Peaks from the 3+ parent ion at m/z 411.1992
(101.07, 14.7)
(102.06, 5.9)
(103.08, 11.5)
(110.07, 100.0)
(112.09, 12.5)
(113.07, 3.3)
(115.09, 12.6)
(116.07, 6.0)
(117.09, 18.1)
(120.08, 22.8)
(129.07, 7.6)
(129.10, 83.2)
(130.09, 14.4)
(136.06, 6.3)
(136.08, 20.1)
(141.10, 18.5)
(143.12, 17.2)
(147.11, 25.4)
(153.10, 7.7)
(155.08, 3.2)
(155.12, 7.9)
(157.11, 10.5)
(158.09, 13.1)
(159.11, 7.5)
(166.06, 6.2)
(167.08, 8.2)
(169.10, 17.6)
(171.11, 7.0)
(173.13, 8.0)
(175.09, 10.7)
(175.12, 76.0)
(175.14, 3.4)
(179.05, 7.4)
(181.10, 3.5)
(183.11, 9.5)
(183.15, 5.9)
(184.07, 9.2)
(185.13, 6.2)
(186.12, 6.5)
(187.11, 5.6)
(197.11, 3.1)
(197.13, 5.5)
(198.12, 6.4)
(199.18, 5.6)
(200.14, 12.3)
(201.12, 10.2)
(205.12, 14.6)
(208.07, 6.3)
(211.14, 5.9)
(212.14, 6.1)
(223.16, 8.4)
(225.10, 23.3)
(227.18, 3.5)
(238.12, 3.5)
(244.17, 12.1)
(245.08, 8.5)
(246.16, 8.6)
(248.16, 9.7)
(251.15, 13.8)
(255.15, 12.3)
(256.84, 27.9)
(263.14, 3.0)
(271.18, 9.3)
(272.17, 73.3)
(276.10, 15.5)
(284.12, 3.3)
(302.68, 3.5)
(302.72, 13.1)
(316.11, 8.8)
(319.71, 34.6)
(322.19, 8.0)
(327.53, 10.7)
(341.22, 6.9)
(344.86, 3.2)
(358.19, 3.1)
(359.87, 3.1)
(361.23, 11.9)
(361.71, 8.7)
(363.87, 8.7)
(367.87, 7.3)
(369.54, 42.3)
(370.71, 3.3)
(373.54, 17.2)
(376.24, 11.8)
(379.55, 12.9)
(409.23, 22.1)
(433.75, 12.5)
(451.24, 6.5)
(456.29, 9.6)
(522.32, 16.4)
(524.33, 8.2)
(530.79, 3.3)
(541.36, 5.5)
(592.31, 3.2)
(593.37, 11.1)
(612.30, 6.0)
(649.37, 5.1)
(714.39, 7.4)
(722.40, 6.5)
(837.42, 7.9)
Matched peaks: y1 +R 175.12, y2 +P 272.17, y3 +H 409.23, y3^2 205.12, y4 +L 522.32, y6 +EA 722.40, y7 +D 837.42, y1-H2O 157.11, y1-NH3 158.09, y2-NH3 255.15, b2-H3PO4 198.12, b6-H3PO4 612.30, internal DEA 316.11, internal ALH 322.19, immonium E 102.06, immonium H 110.07, immonium R-NH3 112.09
Likeliest peptide: KS(+79.97)VDEALHPR
How sure: confident
PTMs: phosphorylation on S2
Elemental formula: C49H83N16O19P
Matched intensity: 31%
Precursor neutral mass: 1230.576 Da

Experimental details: The sample was sourced from Neurospora crassa. Experimental condition: strain: FGSC 2489; genotype: wild type; medium: Vogel's salts, pre-grown on 2% sucrose; treatment: glucomannodextrins; dose: 2 mM; time: 2 minute; extract: IMAC phosphopeptide enrichment. Run on Q Exactive.